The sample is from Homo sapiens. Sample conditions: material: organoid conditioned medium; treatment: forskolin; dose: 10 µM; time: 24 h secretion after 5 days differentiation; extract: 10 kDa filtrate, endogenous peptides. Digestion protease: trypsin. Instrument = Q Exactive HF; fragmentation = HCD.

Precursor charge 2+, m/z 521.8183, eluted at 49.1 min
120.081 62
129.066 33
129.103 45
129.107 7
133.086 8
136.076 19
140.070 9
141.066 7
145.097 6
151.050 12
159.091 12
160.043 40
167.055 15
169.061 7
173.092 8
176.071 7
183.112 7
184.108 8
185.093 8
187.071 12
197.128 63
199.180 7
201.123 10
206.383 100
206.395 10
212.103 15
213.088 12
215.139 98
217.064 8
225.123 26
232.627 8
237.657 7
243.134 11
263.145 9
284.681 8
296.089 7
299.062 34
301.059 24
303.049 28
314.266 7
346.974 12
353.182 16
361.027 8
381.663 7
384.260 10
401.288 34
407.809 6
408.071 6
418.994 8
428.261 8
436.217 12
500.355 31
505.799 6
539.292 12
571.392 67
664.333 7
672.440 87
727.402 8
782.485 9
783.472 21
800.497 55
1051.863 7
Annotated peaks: 401.288 y3 +RLL, 500.355 y4 +V, 571.392 y5 +A, 672.440 y6 +T, 800.497 y7 +Q, 243.134 b2 +EI, 384.260 y3-NH3, 782.485 y7-H2O, 783.472 y7-NH3, 225.123 b2-H2O, 353.182 b3-H2O, 215.139 a2, 428.261 int(TAVR)
Candidates: {"EIQTAVRLL": 0.99}
Mods: none; Elemental formula: C46H83N13O14; Explained intensity: 37%; Bond coverage: 5 of 8; Specificity: one end was not made by the enzyme; Residues whose order the peaks leave open: E1-I2, R7-L9